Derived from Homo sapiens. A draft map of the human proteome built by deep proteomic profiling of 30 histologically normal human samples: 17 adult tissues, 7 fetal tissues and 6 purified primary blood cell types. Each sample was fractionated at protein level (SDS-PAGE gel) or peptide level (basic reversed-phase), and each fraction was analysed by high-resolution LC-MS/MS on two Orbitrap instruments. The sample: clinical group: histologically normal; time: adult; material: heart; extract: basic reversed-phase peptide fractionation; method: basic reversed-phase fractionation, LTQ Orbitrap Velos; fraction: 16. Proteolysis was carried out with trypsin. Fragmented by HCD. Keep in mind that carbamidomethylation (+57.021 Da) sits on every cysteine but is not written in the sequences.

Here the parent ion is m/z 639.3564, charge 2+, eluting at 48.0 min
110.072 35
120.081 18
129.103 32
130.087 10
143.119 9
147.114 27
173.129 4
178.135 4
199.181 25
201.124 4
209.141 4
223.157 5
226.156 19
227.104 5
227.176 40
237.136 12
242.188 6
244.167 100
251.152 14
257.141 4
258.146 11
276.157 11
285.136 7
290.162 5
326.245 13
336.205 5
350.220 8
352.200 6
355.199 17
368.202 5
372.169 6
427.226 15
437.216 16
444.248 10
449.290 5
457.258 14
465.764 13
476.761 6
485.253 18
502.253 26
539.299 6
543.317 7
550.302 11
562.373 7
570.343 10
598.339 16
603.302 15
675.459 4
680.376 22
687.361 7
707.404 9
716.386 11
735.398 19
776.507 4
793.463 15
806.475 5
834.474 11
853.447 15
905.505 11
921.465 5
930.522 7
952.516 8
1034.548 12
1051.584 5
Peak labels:
y1 +K	147.114
y2 +P	244.167
y4 +AE	444.248
y5 +V	543.317
y6 +H	680.376
y7 +L	793.463
y8 +H	930.522
y8(2+)	465.764
y9(2+) +F	539.299
b2 +LS	201.124
b4 +FH	485.253
b5 +L	598.339
b6 +H	735.398
b6(2+)	368.202
b7 +V	834.474
b8 +A	905.505
b9 +E	1034.548
y1-H2O	129.103
y1-NH3	130.087
y2-H2O	226.156
y3-H2O	355.199
a2	173.129
a4	457.258
a5	570.343
a6	707.404
a7	806.475
int(HV-CO)	209.141
int(HL-CO)	223.157
int(EP)	227.104
int(HV)	237.136
int(HL)	251.152
int(FH-CO)	257.141
int(FH)	285.136
int(LHV)	350.220
int(SFH)	372.169
int(HVAE)	437.216
imm. H	110.072
imm. F	120.081
Suggested sequence: LSFHLHVAEPK, very strong, 99%
Modifications: none
Calculated mass: 1276.6928 Da
Precursor error: +4.3 ppm
Intensity explained: 67%
Bond coverage: 9 of 10
Protein match: Obscurin (OBSCN, Q5VST9)
Protein's organism: Homo sapiens
Measured neutral mass: 1276.698 Da
Stretches of unproven order: L1-S2